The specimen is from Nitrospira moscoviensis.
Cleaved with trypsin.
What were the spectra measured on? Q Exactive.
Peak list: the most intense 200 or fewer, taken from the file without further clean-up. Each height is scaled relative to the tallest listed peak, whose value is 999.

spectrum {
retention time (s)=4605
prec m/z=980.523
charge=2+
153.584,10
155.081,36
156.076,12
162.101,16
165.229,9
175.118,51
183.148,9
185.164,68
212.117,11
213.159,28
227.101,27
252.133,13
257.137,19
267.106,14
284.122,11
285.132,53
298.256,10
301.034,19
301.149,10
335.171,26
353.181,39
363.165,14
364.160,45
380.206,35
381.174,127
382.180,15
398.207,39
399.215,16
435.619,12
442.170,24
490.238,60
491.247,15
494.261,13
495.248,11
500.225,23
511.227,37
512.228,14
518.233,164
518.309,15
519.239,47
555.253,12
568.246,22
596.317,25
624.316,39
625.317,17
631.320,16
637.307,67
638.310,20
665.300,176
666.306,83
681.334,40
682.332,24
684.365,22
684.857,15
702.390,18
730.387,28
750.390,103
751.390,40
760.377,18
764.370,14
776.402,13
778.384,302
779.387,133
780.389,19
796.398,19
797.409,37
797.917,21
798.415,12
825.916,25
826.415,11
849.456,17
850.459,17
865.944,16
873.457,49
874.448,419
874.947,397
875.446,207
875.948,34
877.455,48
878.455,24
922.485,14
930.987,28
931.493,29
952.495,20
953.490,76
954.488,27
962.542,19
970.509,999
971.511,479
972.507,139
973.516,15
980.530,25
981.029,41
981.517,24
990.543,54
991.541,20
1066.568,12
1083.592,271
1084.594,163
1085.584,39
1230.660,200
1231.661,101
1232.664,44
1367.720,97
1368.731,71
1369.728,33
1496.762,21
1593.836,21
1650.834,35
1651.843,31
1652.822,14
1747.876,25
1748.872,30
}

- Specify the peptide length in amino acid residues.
  Residues: 19.

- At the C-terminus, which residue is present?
  The residue is arginine (R).

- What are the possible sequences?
  VLPGPEHFLPPAAASMGIR (very high, 99%)

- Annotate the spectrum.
  155.08 -> int(PG), 175.12 -> y_1, 185.16 -> a_2, 213.16 -> b_2, 227.10 -> int(PE), 252.13 -> int(PGP), 257.14 -> int(HF-CO), 267.11 -> int(EH), 284.12 -> int(GPE), 285.13 -> int(HF), 301.15 -> int(AAAS), 364.16 -> int(PEH), 381.17 -> int(PGPE), 382.18 -> int(PGPE) M+1, 511.23 -> int(PEHF), 512.23 -> int(PEHF) M+1, 518.23 -> int(PGPEH), 519.24 -> int(PGPEH) M+1, 665.30 -> int(PGPEHF), 666.31 -> int(PGPEHF) M+1, 684.37 -> y_13++, 702.39 -> a_7, 730.39 -> b_7, 776.40 -> y_8, 797.41 -> y_15++, 797.92 -> y_15++ M+1, 798.42 -> y_15++ M+2, 825.92 -> y_16++, 826.42 -> y_16++ M+1, 849.46 -> a_8, 850.46 -> a_8 M+1, 873.46 -> y_9, 874.45 -> y_17++, 874.95 -> y_17++ M+1, 875.45 -> y_17++ M+2, 875.95 -> y_17++ M+3, 877.46 -> b_8, 878.46 -> b_8 M+1, 930.99 -> y_18++, 931.49 -> y_18++ M+1, 952.50 -> y_10-H2O, 953.49 -> y_10-NH3, 954.49 -> y_10-NH3 M+1, 962.54 -> a_9, 970.51 -> y_10, 971.51 -> y_10 M+1, 972.51 -> y_10 M+2, 973.52 -> y_10 M+3, 990.54 -> b_9, 991.54 -> b_9 M+1, 1066.57 -> y_11-NH3, 1083.59 -> y_11, 1084.59 -> y_11 M+1, 1230.66 -> y_12, 1231.66 -> y_12 M+1, 1232.66 -> y_12 M+2, 1367.72 -> y_13, 1368.73 -> y_13 M+1, 1369.73 -> y_13 M+2, 1496.76 -> y_14, 1650.83 -> y_16, 1651.84 -> y_16 M+1, 1747.88 -> y_17, 1748.87 -> y_17 M+1

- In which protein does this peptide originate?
  Pyruvate:ferredoxin oxidoreductase delta subunit (PorD) (porD, A0A0K2G8I3), residues 6 to 24.

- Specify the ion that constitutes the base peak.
  The signal at m/z 970.509 is annotated y_10: the last 10 residues (PPAAASMGIR), charge 1+.

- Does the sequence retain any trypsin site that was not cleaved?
  Missed sites: 0.

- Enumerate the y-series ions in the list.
  y1, y8, y9, y10, y11, y12, y13, y14, y15, y16, y17 and y18.